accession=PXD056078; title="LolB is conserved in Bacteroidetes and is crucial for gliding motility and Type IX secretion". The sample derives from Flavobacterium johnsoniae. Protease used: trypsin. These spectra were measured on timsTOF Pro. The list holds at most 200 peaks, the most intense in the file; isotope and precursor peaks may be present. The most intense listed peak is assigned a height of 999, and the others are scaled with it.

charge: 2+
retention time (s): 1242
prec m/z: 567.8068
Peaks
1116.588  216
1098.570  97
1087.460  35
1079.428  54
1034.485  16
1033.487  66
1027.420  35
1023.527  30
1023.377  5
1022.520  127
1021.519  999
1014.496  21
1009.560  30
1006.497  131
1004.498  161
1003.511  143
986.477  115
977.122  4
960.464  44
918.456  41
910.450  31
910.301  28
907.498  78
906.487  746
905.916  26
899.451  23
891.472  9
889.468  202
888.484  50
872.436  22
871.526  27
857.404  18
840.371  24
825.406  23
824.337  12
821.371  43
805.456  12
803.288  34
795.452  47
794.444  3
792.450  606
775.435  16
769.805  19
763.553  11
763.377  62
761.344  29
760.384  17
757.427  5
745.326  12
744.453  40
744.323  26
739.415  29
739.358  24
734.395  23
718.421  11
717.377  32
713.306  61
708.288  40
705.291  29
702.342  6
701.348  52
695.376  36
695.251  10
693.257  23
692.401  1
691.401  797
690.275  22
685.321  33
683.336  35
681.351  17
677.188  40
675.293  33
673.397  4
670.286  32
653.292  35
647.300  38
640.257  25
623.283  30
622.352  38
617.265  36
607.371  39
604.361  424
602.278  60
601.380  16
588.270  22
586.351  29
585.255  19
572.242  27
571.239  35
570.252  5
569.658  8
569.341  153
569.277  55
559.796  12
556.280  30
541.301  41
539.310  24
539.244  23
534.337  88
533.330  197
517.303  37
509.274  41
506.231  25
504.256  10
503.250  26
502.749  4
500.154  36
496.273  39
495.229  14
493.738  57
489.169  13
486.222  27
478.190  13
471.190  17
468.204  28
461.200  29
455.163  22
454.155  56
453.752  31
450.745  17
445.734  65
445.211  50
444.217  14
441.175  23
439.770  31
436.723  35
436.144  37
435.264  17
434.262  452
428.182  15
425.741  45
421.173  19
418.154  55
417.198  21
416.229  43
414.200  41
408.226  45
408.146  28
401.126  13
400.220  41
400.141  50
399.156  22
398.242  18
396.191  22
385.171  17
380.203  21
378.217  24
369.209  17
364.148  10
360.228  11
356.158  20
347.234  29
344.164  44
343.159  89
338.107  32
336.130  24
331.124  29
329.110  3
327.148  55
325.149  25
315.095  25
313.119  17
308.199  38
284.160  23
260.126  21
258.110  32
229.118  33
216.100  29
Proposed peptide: IDNTSAVSSIK, probability 0.50; else IDNTSAVSSLK, probability 0.50
Mass alone cannot separate the I and L versions.
Annotated peaks (top candidate): 347.234 y3; 434.262 y4; 533.330 y5; 604.361 y6; 691.401 y7; 792.450 y8; 906.487 y9; 453.752 y9++; 1021.519 y10; 229.118 b2; 343.159 b3; 444.217 b4; 602.278 b6; 701.348 b7; 586.351 y6-H2O; 673.397 y7-H2O; 775.435 y8-NH3; 888.484 y9-H2O; 889.468 y9-NH3; 1003.511 y10-H2O; 1004.498 y10-NH3; 502.749 y10-NH3++; 325.149 b3-H2O; 585.255 b6-NH3; 683.336 b7-H2O; 857.404 b9-H2O; 216.100 internal NT; 260.126 internal TSA; 331.124 internal DNT; 344.164 b3 isotope; 435.264 y4 isotope; 534.337 y5 isotope; 692.401 y7 isotope; 907.498 y9 isotope; 1022.520 y10 isotope; 1023.527 y10 2nd isotope